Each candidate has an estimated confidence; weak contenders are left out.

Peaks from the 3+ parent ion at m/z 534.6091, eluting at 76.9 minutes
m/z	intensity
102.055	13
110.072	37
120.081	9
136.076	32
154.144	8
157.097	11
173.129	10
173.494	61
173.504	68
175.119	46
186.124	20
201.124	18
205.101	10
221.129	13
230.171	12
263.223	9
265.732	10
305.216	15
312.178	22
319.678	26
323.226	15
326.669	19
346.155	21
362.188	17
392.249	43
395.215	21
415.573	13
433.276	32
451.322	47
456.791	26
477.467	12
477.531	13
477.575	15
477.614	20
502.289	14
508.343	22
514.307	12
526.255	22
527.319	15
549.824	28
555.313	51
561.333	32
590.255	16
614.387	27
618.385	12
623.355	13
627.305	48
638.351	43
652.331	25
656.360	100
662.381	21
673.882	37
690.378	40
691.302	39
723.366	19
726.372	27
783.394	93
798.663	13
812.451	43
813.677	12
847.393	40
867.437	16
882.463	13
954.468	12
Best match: (tmtpro)-SYTVGVTMM(ox)HR 0.65 / (tmtpro)-SYTVGVTM(ox)MHR 0.35
These differ only in where the modification sits.
Protein match: Serpin H1 (Serpinh1, P19324)
Observed mass: 1600.805 Da
Fragment assignments (first sequence):
Imm-H	110.072
Imm-Y	136.076
y(1)	175.119
whole tag	305.216
y(2)	312.178
y(5)++	346.155
b(1)	392.249
y(3)-CH4SO	395.215
y(4)-CH4SO	526.255
a(2)	527.319
b(2)	555.313
y(4)	590.255
y(5)-CH4SO	627.305
b(3)-H2O	638.351
b(3)	656.360
y(5)	691.302
y(6)-CH4SO	726.372
y(7)-CH4SO	783.394
b(5)	812.451
y(7)	847.393
y(8)-CH4SO	882.463

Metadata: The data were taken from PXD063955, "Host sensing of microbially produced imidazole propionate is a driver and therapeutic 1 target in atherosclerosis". Taxon: Mus musculus. Protein digestion was performed with trypsin. Instrument = Orbitrap Fusion; fragmentation = HCD.